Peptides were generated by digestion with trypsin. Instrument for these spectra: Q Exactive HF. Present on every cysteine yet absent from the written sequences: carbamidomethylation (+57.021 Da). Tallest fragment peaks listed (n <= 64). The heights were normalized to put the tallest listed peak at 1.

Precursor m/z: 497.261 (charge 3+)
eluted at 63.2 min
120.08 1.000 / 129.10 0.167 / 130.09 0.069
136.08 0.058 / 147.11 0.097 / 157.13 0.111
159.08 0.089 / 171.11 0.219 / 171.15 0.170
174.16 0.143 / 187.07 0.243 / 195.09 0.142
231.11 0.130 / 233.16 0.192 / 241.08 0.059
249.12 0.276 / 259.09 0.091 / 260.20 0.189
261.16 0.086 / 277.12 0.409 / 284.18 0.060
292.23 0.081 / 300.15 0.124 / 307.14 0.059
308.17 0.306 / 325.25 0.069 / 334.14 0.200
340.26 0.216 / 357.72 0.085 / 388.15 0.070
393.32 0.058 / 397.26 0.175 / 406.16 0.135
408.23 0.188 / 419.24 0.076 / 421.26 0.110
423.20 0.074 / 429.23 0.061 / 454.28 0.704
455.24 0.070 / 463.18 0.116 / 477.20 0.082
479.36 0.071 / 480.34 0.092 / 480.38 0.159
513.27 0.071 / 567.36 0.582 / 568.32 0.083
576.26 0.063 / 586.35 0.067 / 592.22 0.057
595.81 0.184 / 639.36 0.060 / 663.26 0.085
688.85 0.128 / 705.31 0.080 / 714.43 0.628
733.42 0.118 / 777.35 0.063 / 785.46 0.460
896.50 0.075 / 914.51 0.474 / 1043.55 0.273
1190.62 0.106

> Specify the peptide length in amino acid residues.
Peptide length = 13 residues.

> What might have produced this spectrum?
- IGEFEEAFLGHLK, high

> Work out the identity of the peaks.
147.11 → y1
260.20 → y2
397.26 → y3
454.28 → y4
567.36 → y5
284.18 → y5^2
714.43 → y6
357.72 → y6^2
785.46 → y7
914.51 → y8
1043.55 → y9
1190.62 → y10
595.81 → y10^2
688.85 → y12^2
171.11 → b2
300.15 → b3
576.26 → b5
705.31 → b6
129.10 → y1-18
130.09 → y1-17
896.50 → y8-18
513.27 → y9-18^2
159.08 → internal GE-28
187.07 → internal GE
195.09 → internal GH
233.16 → internal FL-28
241.08 → internal EE-18
249.12 → internal EF-28
259.09 → internal EE
261.16 → internal FL
277.12 → internal EF
308.17 → internal LGH
334.14 → internal GEF
388.15 → internal EFE-18
406.16 → internal EFE
421.26 → internal LGHL
455.24 → internal FLGH
463.18 → internal GEFE
477.20 → internal FEEA
120.08 → F immonium

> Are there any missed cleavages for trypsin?
None present.

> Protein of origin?
ATP synthase subunit alpha (ATP1, A0A1D8PDC4), residues 499 to 511.

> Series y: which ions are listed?
y1, y2, y3, y4, y5, y6, y7, y8, y9, y10 and y12.